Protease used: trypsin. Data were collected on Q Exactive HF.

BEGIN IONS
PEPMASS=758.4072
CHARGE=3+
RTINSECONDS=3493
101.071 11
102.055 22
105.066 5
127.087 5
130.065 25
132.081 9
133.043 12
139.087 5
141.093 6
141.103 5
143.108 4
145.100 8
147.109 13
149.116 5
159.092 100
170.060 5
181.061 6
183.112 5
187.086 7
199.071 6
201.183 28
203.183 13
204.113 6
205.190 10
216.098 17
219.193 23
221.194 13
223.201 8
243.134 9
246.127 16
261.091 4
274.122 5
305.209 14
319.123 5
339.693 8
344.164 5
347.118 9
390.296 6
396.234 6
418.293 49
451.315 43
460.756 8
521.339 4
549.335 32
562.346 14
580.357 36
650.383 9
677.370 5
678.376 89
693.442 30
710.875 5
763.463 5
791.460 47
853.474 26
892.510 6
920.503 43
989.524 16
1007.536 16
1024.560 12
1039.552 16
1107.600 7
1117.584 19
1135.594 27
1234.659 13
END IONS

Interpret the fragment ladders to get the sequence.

The precursor ion at m/z 758.4072 carries charge 3+, so its neutral mass is 2272.200 Da.

Beginning at water plus a proton (19.018), read the y ions from the C-terminus:
y1 451.315: +432.297 = K(+304.21)
y2 580.357: +129.042 = E
y3 693.442: +113.085 = L/I
y4 853.474: +160.032 = C(+57.02)
y5 1039.552: +186.078 = W
From the last y ion to the intact peptide (MH+): 1233.66 = a gap, not read here

Stepping through the b ions from the N-terminus, beginning from a proton (1.007):
b1 418.293: +417.286 = L/I with the terminal +304.21
b2 549.335: +131.042 = M
b3 678.376: +129.041 = E
b4 791.460: +113.084 = L/I
b5 920.503: +129.043 = E
b6 1007.536: +87.033 = S
b7 1135.594: +128.058 = Q
b8 1234.659: +99.065 = V

The peptide comes out as (itraq8)-LMELESQVWC(cam)LEK(itraq8), calculated mass 2272.206 Da. Note that the steps do not separate L from I.

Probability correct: 99%
Annotated peaks: 101.071 is imm. Q | 102.055 is imm. E | 133.043 is imm. C(cam) | 159.092 is imm. W | 216.098 is int. SQ | 243.134 is int. EL | 246.127 is int. C(cam)L-CO | 261.091 is int. ME | 274.122 is int. C(cam)L | 305.209 is whole tag | 319.123 is int. WC(cam)-CO | 347.118 is int. WC(cam) | 390.296 is a1+ | 418.293 is b1+ | 451.315 is y1+ | 521.339 is a2+ | 549.335 is b2+ | 562.346 is y2-H2O+ | 580.357 is y2+ | 650.383 is a3+ | 678.376 is b3+ | 693.442 is y3+ | 763.463 is a4+ | 791.460 is b4+ | 853.474 is y4+ | 892.510 is a5+ | 920.503 is b5+ | 989.524 is b6-H2O+ | 1007.536 is b6+ | 1039.552 is y5+ | 1107.600 is a7+ | 1117.584 is b7-H2O+ | 1135.594 is b7+ | 1234.659 is b8+